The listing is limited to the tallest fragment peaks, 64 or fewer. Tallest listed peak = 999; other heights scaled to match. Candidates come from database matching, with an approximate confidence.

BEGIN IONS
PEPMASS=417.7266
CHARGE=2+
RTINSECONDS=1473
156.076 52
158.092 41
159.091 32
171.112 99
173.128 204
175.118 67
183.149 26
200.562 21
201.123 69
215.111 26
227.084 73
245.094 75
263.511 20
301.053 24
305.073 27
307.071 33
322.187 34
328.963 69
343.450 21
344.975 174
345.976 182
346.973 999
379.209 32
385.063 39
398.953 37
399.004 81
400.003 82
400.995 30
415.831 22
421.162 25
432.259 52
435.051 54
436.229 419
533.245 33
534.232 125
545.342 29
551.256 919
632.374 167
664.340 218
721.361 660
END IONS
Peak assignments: y1 175.118, y5 551.256, y6 664.340, y7 721.361, b2 171.112, y1-NH3 158.092, y2-NH3 215.111, y5-NH3 534.232
Top candidate: IGIM[Dioxidation]VGGR
Confidence: very likely
Close rivals: n/a
PTMs: dioxidation on M4 | Elemental formula: C34H63N11O11S | Calculated mass: 833.4429 Da | Explained intensity: 40% | Bond coverage: 4 of 7 | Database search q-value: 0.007 | Precursor neutral mass: 833.439 Da

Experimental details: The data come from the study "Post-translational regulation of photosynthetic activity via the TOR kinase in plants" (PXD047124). Sampled organism(s): Nicotiana benthamiana. Sample details: material: leaf; treatment: biotin labelling; time: 2 h; extract: streptavidin enrichment of biotinylated proteins. Proteolysis was carried out with trypsin. Spectra were recorded on Q Exactive using HCD fragmentation.